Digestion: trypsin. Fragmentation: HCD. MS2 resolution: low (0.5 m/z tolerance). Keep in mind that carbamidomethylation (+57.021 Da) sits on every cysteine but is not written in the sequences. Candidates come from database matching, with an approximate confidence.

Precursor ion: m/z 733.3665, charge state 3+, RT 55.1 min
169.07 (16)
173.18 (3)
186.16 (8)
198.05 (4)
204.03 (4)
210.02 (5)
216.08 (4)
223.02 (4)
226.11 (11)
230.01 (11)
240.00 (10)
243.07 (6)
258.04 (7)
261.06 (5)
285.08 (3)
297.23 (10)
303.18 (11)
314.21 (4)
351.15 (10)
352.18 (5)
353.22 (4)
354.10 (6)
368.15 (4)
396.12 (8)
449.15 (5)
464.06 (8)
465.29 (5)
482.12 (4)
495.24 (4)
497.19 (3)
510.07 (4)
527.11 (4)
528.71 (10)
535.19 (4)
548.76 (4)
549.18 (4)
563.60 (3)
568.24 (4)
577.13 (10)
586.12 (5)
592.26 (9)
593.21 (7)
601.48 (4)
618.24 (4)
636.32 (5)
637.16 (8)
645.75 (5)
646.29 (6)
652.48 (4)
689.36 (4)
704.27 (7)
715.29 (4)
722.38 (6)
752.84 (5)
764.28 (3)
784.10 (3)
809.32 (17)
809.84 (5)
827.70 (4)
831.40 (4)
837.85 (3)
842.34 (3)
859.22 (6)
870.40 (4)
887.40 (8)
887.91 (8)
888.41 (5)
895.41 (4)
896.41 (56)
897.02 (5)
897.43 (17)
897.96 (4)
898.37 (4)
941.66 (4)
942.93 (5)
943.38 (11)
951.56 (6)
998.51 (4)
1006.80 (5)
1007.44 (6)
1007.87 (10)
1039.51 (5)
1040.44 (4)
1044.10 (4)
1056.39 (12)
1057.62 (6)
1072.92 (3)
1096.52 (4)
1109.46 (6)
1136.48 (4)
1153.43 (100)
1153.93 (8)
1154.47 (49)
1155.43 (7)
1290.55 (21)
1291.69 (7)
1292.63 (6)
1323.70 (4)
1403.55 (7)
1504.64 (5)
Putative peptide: APQQGVLTLHPCPYSTLCR
Confidence in the match: secure, 99%
PTMs: only the fixed ones
Molecular formula: C95H152N28O28S2
Monoisotopic mass: 2197.0772 Da
Precursor error: +0.2 ppm
Intensity explained: 40%
Bonds covered: 13 of 18
Stretches of unproven order: A1-P2, P13-Y14, T16-R19
Explained peaks: {"169.07": "b2", "297.23": "b3", "482.12": "b5", "528.71": "y8 2+", "549.18": "y4", "577.13": "y9 2+", "592.26": "y15 3+", "618.24": "y5-H2O", "636.32": "y5", "645.75": "y10 2+", "752.84": "y12 2+", "809.32": "y13 2+", "887.40": "y15 2+", "896.41": "y7", "951.56": "y16 2+", "1056.39": "y8", "1153.43": "y9", "1290.55": "y10", "1291.69": "y10 13C", "1403.55": "y11", "1504.64": "y12"}